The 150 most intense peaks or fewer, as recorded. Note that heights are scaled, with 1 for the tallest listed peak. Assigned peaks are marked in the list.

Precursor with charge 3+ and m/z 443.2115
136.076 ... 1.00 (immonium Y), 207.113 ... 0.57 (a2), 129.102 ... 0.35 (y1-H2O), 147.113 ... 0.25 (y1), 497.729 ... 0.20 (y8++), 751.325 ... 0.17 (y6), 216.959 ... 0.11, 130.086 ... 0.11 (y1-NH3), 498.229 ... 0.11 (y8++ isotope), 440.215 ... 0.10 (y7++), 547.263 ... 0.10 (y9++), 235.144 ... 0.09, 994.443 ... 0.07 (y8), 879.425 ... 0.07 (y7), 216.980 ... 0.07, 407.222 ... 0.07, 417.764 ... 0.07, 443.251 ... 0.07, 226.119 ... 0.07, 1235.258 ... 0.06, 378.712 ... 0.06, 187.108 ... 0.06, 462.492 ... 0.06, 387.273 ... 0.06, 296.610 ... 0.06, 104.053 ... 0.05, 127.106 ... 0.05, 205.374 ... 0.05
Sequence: AYVDKC[+57.0215]DETVK (high)
Formula: C56H90N14O21S; Calculated monoisotopic mass: 1326.6126 Da; Precursor error: +0.1 ppm; Backbone bonds with an ion: 5 of 10; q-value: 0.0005; Protein: Piwi domain-containing protein (H312_02662, A0A059EYV7); Residues: 81-91; Measured neutral mass: 1326.613 Da

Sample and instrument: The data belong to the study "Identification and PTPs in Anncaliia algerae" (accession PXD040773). Sample origin: Anncaliia algerae. Sample details: material: purified polar tubes from germinated spores; extract: sequential extract: 2.5% SDS, then 2.5% SDS with 100 mM DTT. Peptides were generated by digestion with trypsin. Acquisition: HCD on Q Exactive HF.